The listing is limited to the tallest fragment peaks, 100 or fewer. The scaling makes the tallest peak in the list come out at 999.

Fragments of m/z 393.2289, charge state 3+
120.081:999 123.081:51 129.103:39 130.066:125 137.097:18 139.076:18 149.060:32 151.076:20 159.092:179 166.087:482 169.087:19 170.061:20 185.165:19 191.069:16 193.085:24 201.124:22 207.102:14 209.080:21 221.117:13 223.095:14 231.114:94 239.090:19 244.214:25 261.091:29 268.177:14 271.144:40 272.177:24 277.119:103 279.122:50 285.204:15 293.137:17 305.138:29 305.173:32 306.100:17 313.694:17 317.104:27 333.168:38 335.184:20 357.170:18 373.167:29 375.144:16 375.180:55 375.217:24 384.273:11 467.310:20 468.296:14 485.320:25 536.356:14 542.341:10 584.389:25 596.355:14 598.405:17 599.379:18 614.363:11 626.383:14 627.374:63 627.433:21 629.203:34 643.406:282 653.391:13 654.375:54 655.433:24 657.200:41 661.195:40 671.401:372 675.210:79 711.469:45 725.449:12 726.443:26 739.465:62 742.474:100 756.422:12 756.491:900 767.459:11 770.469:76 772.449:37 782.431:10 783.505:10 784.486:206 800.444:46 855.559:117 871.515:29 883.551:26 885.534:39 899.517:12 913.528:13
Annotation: [(166.087, "y1"), (285.204, "b2"), (384.273, "b3"), (485.320, "b4"), (671.401, "b5"), (784.486, "b6"), (883.551, "b7"), (277.119, "y2-H2O"), (268.177, "b2-NH3"), (467.310, "b4-H2O"), (468.296, "b4-NH3"), (653.391, "b5-H2O"), (654.375, "b5-NH3"), (767.459, "b6-NH3"), (643.406, "a5"), (756.491, "a6"), (855.559, "a7"), (201.124, "VT internal"), (120.081, "immonium F"), (159.092, "immonium W")]
Best candidate: KRVTWIVEF - 99%
Error: -0.6 ppm; Matched intensity: 65%; Bond coverage: 7 of 8; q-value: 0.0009; Source protein: Thioredoxin-related transmembrane protein 2 (TMX2, Q9Y320); Location: 154-162; Residues whose order the peaks leave open: K1-R2

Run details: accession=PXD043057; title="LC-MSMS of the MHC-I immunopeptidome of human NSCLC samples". The sample derives from Homo sapiens. Conditions of this sample: material: lung tumor tissue; clinical group: non-small cell lung carcinoma; extract: MHC class I immunoprecipitation (W6/32), eluted peptides. Protease treatment was omitted before the peptides were measured. MS instrument: orbitrap.